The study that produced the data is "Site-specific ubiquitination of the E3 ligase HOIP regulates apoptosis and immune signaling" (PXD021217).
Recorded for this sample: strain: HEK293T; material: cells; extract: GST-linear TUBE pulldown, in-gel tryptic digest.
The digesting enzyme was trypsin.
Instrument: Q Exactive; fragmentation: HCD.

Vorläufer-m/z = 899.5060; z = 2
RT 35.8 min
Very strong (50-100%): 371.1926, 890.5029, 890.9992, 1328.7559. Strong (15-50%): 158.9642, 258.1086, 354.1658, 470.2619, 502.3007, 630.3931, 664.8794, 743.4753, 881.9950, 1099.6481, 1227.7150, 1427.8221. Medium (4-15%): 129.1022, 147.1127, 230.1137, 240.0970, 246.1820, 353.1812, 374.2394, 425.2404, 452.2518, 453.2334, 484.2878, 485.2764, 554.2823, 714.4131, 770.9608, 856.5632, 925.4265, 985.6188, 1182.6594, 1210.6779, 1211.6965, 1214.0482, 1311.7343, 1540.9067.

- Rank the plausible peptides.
  QELVTQNELLKQQVK
Assignment confidence: 99%

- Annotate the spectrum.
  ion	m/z
y1	147.1127
y2	246.1820
y3	374.2394
y4	502.3007
y5	630.3931
y6	743.4753
y7	856.5632
y9	1099.6481
y10	1227.7150
y11	1328.7559
y11++	664.8794
y12	1427.8221
y12++	714.4131
y13	1540.9067
y13++	770.9608
b2	258.1086
b3	371.1926
b4	470.2619
y1-H2O	129.1022
y4-H2O	484.2878
y4-NH3	485.2764
y10-NH3	1210.6779
y11-NH3	1311.7343
b2-H2O	240.0970
b3-H2O	353.1812
b3-NH3	354.1658
b4-H2O	452.2518
b4-NH3	453.2334
b5-NH3	554.2823
b8-NH3	925.4265
a2	230.1137
parent-H2O++	890.5029
parent-NH3++	890.9992

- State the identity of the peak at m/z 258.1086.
  m/z 258.1086 is due to b2, that is, the first 2 residues (QE), charge 1+.

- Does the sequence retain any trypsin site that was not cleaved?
  Yes: after K11 (1 in all).

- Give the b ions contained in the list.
  b2, b3 and b4.